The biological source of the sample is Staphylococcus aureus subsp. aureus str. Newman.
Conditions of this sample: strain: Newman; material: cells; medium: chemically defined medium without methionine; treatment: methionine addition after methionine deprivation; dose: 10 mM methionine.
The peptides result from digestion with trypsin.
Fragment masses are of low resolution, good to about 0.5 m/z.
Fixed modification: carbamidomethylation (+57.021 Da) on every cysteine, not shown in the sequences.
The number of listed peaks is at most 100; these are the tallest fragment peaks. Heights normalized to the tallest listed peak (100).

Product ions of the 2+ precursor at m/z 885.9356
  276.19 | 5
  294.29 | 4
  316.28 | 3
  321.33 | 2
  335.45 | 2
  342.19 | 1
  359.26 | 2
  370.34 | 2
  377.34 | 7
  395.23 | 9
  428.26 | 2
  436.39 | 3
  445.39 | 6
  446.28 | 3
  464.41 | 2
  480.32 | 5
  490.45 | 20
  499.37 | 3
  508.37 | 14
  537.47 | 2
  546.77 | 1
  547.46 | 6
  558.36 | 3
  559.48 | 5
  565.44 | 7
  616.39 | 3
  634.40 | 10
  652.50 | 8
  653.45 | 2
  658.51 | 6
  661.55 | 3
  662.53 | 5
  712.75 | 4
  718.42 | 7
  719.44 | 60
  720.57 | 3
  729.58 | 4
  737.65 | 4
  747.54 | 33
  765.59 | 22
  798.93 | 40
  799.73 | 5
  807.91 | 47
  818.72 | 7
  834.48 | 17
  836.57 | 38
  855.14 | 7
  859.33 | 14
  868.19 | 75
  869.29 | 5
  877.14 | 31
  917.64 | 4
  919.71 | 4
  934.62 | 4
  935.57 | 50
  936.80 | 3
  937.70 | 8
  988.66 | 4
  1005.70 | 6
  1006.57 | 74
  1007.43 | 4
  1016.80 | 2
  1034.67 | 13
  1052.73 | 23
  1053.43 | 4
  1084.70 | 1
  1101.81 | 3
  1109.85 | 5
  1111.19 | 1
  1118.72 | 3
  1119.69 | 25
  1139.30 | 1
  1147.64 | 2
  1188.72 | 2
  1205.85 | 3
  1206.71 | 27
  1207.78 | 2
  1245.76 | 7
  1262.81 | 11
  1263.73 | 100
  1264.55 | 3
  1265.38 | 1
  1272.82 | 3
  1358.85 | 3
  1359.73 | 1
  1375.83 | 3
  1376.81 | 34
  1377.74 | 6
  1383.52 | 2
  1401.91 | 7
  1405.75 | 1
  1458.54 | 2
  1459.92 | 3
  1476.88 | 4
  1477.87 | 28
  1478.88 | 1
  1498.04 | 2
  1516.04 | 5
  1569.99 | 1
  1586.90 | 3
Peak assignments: 370.34 -> y3, 499.37 -> y4, 662.53 -> y5, 719.44 -> y6, 834.48 -> y7, 935.57 -> y8, 1006.57 -> y9, 1119.69 -> y10, 1206.71 -> y11, 1263.73 -> y12, 1376.81 -> y13, 1477.87 -> y14, 807.91 -> y15²⁺, 294.29 -> b3, 395.23 -> b4, 508.37 -> b5, 565.44 -> b6, 652.50 -> b7, 765.59 -> b8, 836.57 -> b9, 937.70 -> b10, 1052.73 -> b11, 1272.82 -> b13, 1401.91 -> b14, 1586.90 -> b16, 988.66 -> y9-H2O, 1188.72 -> y11-H2O, 1245.76 -> y12-H2O, 1358.85 -> y13-H2O, 1459.92 -> y14-H2O, 276.19 -> b3-H2O, 377.34 -> b4-H2O, 490.45 -> b5-H2O, 547.46 -> b6-H2O, 634.40 -> b7-H2O, 747.54 -> b8-H2O, 818.72 -> b9-H2O, 919.71 -> b10-H2O, 1034.67 -> b11-H2O, 877.14 -> parent-H2O²⁺, 653.45 -> b7 M+1, 720.57 -> y6 M+1, 1007.43 -> y9 M+1, 1207.78 -> y11 M+1, 1264.55 -> y12 M+1, 1377.74 -> y13 M+1, 1478.88 -> y14 M+1
Possible sequences:
- GVHTLGSLATDGYENAR[Label:13C(6)15N(4)]	99%
PTMs: a heavy SILAC label on R17; Chemical formula: C68[13C]6H117N19[15N]4O27; Calculated monoisotopic mass: 1769.8572 Da; Protein match: Probable cysteine desulfurase (csd, P63518); Protein positions: 60-76; Protein's organism: Staphylococcus aureus; Neutral mass: 1769.857 Da; Order not fixed by the main ion series: G1-V2, N15-A16